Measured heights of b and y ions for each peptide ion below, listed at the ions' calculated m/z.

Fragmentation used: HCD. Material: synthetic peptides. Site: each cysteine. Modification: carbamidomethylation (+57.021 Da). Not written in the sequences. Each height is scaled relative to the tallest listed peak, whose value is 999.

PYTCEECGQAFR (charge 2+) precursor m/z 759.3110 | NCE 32
(175.119,110) [y1]
(261.123,420) [b2]
(322.187,80) [y2]
(362.171,170) [b3]
(393.224,110) [y3]
(521.283,40) [y4]
(522.202,50) [b4]
(578.305,190) [y5]
(578.729,50) [y9^2+]
(629.253,30) [y10^2+]
(651.244,30) [b5]
(710.785,10) [y11^2+]
(738.335,330) [y6]
(780.287,30) [b6]
(867.378,340) [y7]
(996.420,350) [y8]
(1156.451,490) [y9]
(1257.499,999) [y10]
(1420.562,290) [y11]

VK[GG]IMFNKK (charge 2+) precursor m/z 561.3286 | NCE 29
(147.113,210) [y1]
(275.208,100) [y2]
(342.214,200) [b2]
(367.207,40) [b5^2+]
(389.251,120) [y3]
(455.298,120) [b3]
(488.276,20) [b7^2+]
(511.794,470) [y7^2+]
(536.319,210) [y4]
(586.338,60) [b4]
(667.360,440) [y5]
(733.407,80) [b5]
(780.444,999) [y6]
(847.449,40) [b6]
(975.544,40) [b7]
(1022.582,130) [y7]

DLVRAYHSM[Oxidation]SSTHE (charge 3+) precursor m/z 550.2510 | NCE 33
(148.060,500) [y1]
(229.118,214) [b2]
(285.119,678) [y2]
(386.167,143) [y3]
(397.653,71) [y7^2+]
(428.227,714) [b7^2+]
(466.182,178) [y8^2+]
(471.743,606) [b8^2+]
(473.199,107) [y4]
(484.288,107) [b4]
(545.261,321) [b9^2+]
(555.325,178) [b5]
(560.231,428) [y5]
(583.233,107) [y10^2+]
(588.777,250) [b10^2+]
(632.293,178) [b11^2+]
(682.817,214) [b12^2+]
(707.266,107) [y6]
(710.817,143) [y12^2+]
(718.388,999) [b6]
(794.299,321) [y7]
(855.447,321) [b7]
(942.479,36) [b8]

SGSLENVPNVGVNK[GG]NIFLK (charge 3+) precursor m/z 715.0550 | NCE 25
(145.061,30) [b2]
(147.113,30) [y1]
(232.093,120) [b3]
(260.197,20) [y2]
(345.177,40) [b4]
(407.265,40) [y3]
(474.219,40) [b5]
(495.790,20) [y7^2+]
(545.324,10) [y8^2+]
(573.835,30) [y9^2+]
(588.262,20) [b6]
(623.369,20) [y10^2+]
(634.392,20) [y5]
(680.391,30) [y11^2+]
(687.331,80) [b7]
(728.917,999) [y12^2+]
(778.451,180) [y13^2+]
(835.473,180) [y14^2+]
(876.530,20) [y6]
(898.427,10) [b9]
(899.994,230) [y15^2+]
(956.536,50) [y16^2+]
(990.573,70) [y7]
(1000.052,20) [y17^2+]
(1054.516,20) [b11]
(1089.641,10) [y8]
(1146.663,100) [y9]
(1245.731,10) [y10]
(1456.827,80) [y12]

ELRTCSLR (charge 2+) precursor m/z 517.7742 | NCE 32
(175.119,260) [y1]
(243.134,20) [b2]
(288.203,30) [y2]
(374.176,10) [b6^2+]
(375.235,60) [y3]
(396.711,40) [y6^2+]
(399.235,30) [b3]
(453.253,999) [y7^2+]
(535.266,90) [y4]
(636.313,200) [y5]
(660.313,20) [b5]
(747.345,90) [b6]
(860.429,130) [b7]

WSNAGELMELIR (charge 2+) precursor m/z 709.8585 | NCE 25
(175.119,240) [y1]
(274.119,290) [b2]
(288.203,90) [y2]
(388.162,150) [b3]
(401.287,90) [y3]
(459.199,260) [b4]
(530.330,230) [y4]
(573.303,70) [y10^2+]
(645.263,40) [b6]
(661.370,320) [y5]
(774.454,430) [y6]
(903.497,210) [y7]
(960.518,999) [y8]
(1031.555,330) [y9]
(1131.514,40) [b10]
(1145.598,500) [y10]
(1232.630,350) [y11]
(1244.598,50) [b11]

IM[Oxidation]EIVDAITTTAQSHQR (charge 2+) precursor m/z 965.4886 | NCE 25
(175.119,140) [y1]
(261.127,170) [b2]
(303.178,120) [y2]
(390.169,230) [b3]
(440.236,140) [y3]
(503.253,410) [b4]
(527.268,200) [y4]
(602.322,120) [b5]
(655.327,160) [y5]
(717.349,120) [b6]
(726.364,280) [y6]
(770.908,100) [y14^2+]
(788.386,290) [b7]
(827.412,230) [y7]
(835.429,110) [y15^2+]
(901.470,140) [b8]
(928.460,290) [y8]
(1029.507,999) [y9]
(1142.591,420) [y10]
(1213.628,430) [y11]
(1328.655,480) [y12]
(1427.724,330) [y13]
(1627.800,60) [b15]
(1669.850,120) [y15]

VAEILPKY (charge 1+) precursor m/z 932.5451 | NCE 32
(171.113,180) [b2]
(300.155,719) [b3]
(310.176,180) [y2]
(407.229,999) [y3]
(413.239,420) [b4]
(520.313,180) [y4]
(526.324,80) [b5]
(633.397,30) [y5]

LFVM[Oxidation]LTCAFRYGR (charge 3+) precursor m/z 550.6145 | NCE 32
(175.119,129) [y1]
(261.160,467) [b2]
(360.228,32) [b3]
(385.209,32) [y6^2+]
(395.204,48) [y3]
(465.224,48) [y7^2+]
(515.748,322) [y8^2+]
(551.305,242) [y4]
(572.290,822) [y9^2+]
(645.808,919) [y10^2+]
(695.342,999) [y11^2+]
(698.373,32) [y5]
(768.876,210) [y12^2+]

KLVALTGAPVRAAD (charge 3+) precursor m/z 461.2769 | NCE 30
(134.045,50) [y1]
(313.715,10) [b6^2+]
(314.674,699) [y6^2+]
(341.255,20) [b3]
(350.193,10) [y7^2+]
(412.292,110) [b4]
(432.220,70) [y4]
(525.376,140) [b5]
(531.289,150) [y5]
(626.424,20) [b6]
(628.341,999) [y6]
(683.445,310) [b7]
(699.378,40) [y7]
(754.482,70) [b8]
(756.400,130) [y8]
(857.448,20) [y9]

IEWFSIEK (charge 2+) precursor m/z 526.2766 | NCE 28
(147.113,20) [y1]
(243.134,370) [b2]
(276.155,40) [y2]
(389.239,30) [y3]
(405.213,30) [y6^2+]
(429.213,30) [b3]
(476.271,140) [y4]
(623.340,200) [y5]
(663.314,20) [b5]
(809.419,999) [y6]
(938.462,420) [y7]

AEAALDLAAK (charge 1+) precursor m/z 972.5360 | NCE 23
(272.124,40) [b3]
(289.187,200) [y3]
(343.161,50) [b4]
(402.271,689) [y4]
(456.245,140) [b5]
(517.298,270) [y5]
(571.272,430) [b6]
(630.382,90) [y6]
(684.356,689) [b7]
(701.419,90) [y7]
(755.393,999) [b8]
(772.456,450) [y8]
(826.430,819) [b9]

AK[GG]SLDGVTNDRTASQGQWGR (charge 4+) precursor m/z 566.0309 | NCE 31
(175.119,90) [y1]
(232.140,90) [y2]
(314.182,80) [b2]
(401.214,40) [b3]
(418.220,310) [y3]
(443.735,60) [b8^2+]
(546.278,90) [y4]
(558.270,60) [b10^2+]
(573.792,60) [y10^2+]
(603.300,400) [y5]
(629.325,60) [b5]
(631.305,90) [y11^2+]
(636.321,30) [b11^2+]
(686.347,350) [b6]
(688.327,460) [y12^2+]
(731.358,140) [y6]
(738.851,999) [y13^2+]
(765.879,70) [b14^2+]
(785.415,150) [b7]
(816.896,80) [y15^2+]
(818.390,40) [y7]
(874.409,110) [y16^2+]